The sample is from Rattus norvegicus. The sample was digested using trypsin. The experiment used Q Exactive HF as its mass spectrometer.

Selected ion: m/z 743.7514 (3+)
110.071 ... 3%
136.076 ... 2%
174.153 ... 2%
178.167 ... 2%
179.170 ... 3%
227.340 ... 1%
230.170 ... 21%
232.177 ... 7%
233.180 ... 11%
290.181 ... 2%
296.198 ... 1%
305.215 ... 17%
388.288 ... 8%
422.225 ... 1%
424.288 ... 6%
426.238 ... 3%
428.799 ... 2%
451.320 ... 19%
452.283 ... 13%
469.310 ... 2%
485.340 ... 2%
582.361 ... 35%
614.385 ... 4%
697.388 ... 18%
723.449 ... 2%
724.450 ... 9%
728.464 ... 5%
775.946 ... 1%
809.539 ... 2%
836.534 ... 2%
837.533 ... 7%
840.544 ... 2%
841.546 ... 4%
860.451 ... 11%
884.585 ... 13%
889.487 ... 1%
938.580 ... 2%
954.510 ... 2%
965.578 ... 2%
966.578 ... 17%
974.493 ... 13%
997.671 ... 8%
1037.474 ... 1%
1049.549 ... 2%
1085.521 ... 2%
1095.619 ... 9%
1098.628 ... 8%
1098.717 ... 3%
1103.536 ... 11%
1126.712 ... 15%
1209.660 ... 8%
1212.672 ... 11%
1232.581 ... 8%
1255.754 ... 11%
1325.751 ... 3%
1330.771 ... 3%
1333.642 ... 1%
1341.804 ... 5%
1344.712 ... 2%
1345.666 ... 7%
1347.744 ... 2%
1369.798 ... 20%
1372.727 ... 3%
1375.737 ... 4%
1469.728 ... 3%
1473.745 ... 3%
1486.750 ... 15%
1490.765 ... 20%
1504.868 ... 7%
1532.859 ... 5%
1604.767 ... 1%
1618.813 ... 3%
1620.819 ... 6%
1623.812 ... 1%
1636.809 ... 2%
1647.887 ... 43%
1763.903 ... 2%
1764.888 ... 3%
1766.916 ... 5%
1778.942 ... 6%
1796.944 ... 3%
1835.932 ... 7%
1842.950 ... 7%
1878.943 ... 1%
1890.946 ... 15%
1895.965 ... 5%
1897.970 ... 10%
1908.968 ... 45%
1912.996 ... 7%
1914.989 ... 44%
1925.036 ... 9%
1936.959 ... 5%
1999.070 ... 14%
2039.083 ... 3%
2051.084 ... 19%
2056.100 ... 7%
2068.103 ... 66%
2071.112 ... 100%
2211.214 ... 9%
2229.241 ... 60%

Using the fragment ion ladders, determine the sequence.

With m/z 743.7514 and charge 3+, the precursor has a neutral mass of 2228.232 Da.

y series, reading in from the C-terminus, initial value water plus a proton (19.018):
y1 451.320: +432.302 = K(+304.21)
y2 582.361: +131.041 = M
y3 697.388: +115.027 = D
y4 860.451: +163.063 = Y
y5 974.493: +114.042 = N
y6 1103.536: +129.043 = E
y7 1232.581: +129.045 = E
y8 1345.666: +113.085 = L/I
MH+ - last y ion: 883.57 = a gap that could be F + K(+304.21), after taking off the terminal +304.21

b ladder from the N-terminus, baseline proton = 1.007:
b1 452.283: +451.276 = F with the terminal +304.21
b2 884.585: +432.302 = K(+304.21)
b3 997.671: +113.086 = L/I
b4 1126.712: +129.041 = E
b5 1255.754: +129.042 = E
b6 1369.798: +114.044 = N
b7 1532.859: +163.061 = Y
b8 1647.887: +115.028 = D
b9 1778.942: +131.055 = M
Last b ion to whole peptide (MH+, less water): 432.29 = K(+304.21)

The peptide that matches is [TMTpro]-FK[TMTpro]LEENYDMK[TMTpro], with a calculated mass of 2228.233 Da. Note that the steps do not separate L from I.

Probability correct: 0.99
Labelled peaks: 451.320 = y1+ | 582.361 = y2+ | 697.388 = y3+ | 860.451 = y4+ | 974.493 = y5+ | 1103.536 = y6+ | 1232.581 = y7+ | 1345.666 = y8+ | 889.487 = y9++ | 452.283 = b1+ | 884.585 = b2+ | 997.671 = b3+ | 1126.712 = b4+ | 1255.754 = b5+ | 1369.798 = b6+ | 1532.859 = b7+ | 1647.887 = b8+ | 1778.942 = b9+ | 1085.521 = y6-H2O+ | 424.288 = a1+ | 1098.717 = a4+ | 1341.804 = a6+ | 1504.868 = a7+ | 2229.241 = parent+ | 136.076 = Y immonium | 305.215 = cleaved tag